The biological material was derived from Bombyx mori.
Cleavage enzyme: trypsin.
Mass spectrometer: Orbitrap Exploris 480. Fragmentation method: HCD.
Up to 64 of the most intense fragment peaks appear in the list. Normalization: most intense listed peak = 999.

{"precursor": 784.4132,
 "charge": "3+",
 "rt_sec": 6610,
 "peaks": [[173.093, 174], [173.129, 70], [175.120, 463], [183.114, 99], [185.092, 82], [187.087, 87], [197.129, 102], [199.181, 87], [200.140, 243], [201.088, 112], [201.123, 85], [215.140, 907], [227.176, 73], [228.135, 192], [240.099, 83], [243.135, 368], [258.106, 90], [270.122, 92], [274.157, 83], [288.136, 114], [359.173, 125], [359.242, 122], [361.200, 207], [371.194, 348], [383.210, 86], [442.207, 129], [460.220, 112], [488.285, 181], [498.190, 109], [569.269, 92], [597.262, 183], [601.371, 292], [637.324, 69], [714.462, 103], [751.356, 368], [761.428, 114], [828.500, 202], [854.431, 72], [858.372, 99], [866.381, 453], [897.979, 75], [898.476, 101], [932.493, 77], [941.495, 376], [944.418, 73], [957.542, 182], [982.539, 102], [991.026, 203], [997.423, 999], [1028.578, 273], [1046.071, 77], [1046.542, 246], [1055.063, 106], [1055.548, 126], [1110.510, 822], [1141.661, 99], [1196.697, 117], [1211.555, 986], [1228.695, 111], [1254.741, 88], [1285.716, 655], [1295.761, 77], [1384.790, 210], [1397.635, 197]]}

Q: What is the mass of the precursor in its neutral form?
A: Result 2350.218 Da; calc: (m/z − 1.00728) × 3.

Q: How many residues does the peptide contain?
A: Residues: 22.

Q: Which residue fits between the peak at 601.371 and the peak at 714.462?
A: A difference of 113.091 is observed; it matches leucine or isoleucine (L/I), residue mass 113.084.

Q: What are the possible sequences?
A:
1. LEQVSSGEHVGSLAENLLEALR: near certain

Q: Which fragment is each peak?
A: 175.120 (y1); 359.242 (y3); 488.285 (y4); 601.371 (y5); 714.462 (y6); 828.500 (y7); 957.542 (y8); 1028.578 (y9); 1141.661 (y10); 1228.695 (y11); 1285.716 (y12); 1384.790 (y13); 761.428 (y14^2); 897.979 (y17^2); 941.495 (y18^2); 991.026 (y19^2); 1055.063 (y20^2); 243.135 (b2); 371.194 (b3); 1046.542 (y20-NH3^2); 215.140 (a2); 173.093 (internal AE-CO); 173.129 (internal SL-CO); 183.114 (internal SL-H2O); 199.181 (internal LL-CO); 200.140 (internal QV-CO); 201.088 (internal AE); 201.123 (internal SL); 227.176 (internal LL); 228.135 (internal QV); 898.476 (y17^2 M+1)

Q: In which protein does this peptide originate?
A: UBR-type domain-containing protein (A0A8R2M1Z7), residues 4820 to 4841 (shared; other genes: 4).

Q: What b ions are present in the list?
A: b2 and b3.

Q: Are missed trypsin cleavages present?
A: No.

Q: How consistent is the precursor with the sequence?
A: Calc. m/z 784.4116, error +2.1 ppm.